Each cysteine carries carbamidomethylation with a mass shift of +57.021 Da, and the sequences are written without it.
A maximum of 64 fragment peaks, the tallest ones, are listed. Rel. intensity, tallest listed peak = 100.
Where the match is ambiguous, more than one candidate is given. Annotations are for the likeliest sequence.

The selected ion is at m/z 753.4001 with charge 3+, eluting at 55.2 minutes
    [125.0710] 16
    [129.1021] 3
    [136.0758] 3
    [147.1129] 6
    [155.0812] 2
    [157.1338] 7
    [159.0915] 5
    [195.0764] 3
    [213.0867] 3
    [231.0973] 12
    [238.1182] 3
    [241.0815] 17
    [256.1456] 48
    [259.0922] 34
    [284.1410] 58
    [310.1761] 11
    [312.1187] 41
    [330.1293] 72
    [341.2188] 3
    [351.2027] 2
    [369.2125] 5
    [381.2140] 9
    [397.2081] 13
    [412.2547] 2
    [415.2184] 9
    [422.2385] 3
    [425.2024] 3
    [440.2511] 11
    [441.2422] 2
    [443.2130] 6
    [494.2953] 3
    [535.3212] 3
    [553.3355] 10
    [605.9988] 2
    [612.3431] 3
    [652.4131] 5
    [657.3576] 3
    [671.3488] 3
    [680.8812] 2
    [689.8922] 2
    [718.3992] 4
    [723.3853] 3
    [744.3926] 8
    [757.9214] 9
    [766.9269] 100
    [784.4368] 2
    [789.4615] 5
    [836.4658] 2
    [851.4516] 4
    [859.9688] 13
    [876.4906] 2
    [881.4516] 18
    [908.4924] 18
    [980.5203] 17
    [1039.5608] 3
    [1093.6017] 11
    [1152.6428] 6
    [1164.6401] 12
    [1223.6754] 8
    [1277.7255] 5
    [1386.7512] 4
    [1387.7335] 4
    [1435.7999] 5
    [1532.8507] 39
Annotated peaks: 147.1129 y1 | 310.1761 y2 | 381.2140 y3 | 494.2953 y4 | 657.3576 y5 | 744.3926 y6 | 881.4516 y7 | 980.5203 y8 | 1093.6017 y9 | 1164.6401 y10 | 1277.7255 y11 | 689.8922 y12(2+) | 1435.7999 y13 | 718.3992 y13(2+) | 1532.8507 y14 | 766.9269 y14(2+) | 859.9688 y15(2+) | 908.4924 y16(2+) | 259.0922 b2 | 330.1293 b3 | 443.2130 b4 | 129.1021 y1-H2O | 680.8812 y12-H2O(2+) | 757.9214 y14-H2O(2+) | 851.4516 y15-NH3(2+) | 241.0815 b2-H2O | 312.1187 b3-H2O | 425.2024 b4-H2O | 231.0973 a2 | 415.2184 a4 | 155.0812 internal PG | 256.1456 internal PW-CO | 284.1410 internal PW | 369.2125 internal PGTL | 440.2511 internal PGTLA | 553.3355 internal PGTLAI | 136.0758 immonium Y | 159.0915 immonium W
Interpretation: EEAIPWPGTLAIVHSYIAYK
Match confidence: secure, 99%
Lower-ranked matches: n/a
Formula: C108H160N24O29 | Calculated mass: 2257.1783 Da | Precursor mass error: +0.1 ppm | Matched intensity: 85% | Bond coverage: 18 of 19 | Neutral mass: 2257.178 Da

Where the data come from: Experimental condition: run type: standard. The experiment used HCD for fragmentation. The peptides are synthetic standards.